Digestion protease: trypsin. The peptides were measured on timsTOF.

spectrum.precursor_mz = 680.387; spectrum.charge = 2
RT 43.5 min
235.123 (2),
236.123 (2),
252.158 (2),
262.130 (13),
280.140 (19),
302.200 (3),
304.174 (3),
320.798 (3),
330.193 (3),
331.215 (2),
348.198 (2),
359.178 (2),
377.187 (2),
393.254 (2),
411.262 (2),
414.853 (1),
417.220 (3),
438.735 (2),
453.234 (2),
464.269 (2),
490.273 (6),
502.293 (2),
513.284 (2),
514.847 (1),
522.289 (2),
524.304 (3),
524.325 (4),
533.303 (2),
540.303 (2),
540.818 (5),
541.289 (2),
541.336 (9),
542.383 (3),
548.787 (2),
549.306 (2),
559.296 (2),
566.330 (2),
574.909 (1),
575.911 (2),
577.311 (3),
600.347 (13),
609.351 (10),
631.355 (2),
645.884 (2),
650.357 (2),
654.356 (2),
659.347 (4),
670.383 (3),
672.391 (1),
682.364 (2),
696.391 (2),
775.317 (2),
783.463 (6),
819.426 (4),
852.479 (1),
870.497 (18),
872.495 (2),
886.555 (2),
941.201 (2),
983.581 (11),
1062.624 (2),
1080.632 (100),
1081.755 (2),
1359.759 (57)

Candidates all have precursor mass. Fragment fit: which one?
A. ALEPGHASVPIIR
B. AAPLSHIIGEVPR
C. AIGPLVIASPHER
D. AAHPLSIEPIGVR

Pick D, AAHPLSIEPIGVR. b and y ions with a match: 0 for A, 4 for B, 0 for C and 13 for D.

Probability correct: 99%
Fragment annotation:
y5: 541.336
y6: 670.383
y7: 783.463
y8: 870.497
y9: 983.581
y10: 1080.632
y10(2+): 540.818
y11(2+): 609.351
b3: 280.140
b4: 377.187
b5: 490.273
b6: 577.311
b8: 819.426
y5-17: 524.325
y8-18: 852.479
y10-18: 1062.624
y11-18(2+): 600.347
b3-18: 262.130
b4-18: 359.178
b6-18: 559.296
b7-18: 672.391
a6: 549.306
p: 1359.759
int. HPL: 348.198